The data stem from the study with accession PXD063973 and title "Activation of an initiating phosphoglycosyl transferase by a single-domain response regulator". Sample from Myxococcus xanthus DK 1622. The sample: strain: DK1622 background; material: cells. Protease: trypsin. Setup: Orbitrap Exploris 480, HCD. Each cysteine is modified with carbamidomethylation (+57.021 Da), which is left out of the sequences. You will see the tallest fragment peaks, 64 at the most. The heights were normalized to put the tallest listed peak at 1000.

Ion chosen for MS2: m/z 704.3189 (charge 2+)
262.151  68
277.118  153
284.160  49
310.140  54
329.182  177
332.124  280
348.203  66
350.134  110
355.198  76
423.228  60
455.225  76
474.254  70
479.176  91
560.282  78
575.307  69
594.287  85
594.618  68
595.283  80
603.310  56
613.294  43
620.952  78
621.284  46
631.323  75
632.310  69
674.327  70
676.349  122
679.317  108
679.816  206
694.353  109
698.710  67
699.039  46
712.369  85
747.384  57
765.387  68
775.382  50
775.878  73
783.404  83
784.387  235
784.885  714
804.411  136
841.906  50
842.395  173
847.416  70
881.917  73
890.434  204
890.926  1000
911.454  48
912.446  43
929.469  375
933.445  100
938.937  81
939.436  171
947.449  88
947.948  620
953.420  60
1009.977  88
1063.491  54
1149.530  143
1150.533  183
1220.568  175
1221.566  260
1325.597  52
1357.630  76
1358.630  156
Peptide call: DSFEPGTAQGTVAQ
Reliability: 60%
Precursor neutral mass: 1406.623 Da
Fragment annotation: y6+ (603.310), y8+ (775.382), y10+ (929.469), b3+ (350.134), b4+ (479.176), y10-H2O+ (911.454), y10-NH3+ (912.446), b3-H2O+ (332.124)